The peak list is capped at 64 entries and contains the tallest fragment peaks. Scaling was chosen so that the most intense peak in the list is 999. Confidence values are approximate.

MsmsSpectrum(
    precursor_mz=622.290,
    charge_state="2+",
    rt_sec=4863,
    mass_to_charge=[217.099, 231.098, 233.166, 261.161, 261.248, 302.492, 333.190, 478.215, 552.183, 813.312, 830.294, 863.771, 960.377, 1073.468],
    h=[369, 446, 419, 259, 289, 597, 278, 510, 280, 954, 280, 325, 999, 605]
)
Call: AVLFC(cys)LSEDK
Posterior probability: 0.40
Explained peaks:
ion	m/z
y4	478.215
y6	813.312
y7	960.377
y8	1073.468
internal-LF-CO	233.166
internal-LF	261.161
internal-C(cys)LSE	552.183

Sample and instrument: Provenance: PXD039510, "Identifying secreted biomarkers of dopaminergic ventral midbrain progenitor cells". Species: Homo sapiens. Proteins were digested with trypsin. MS/MS fragmentation: HCD.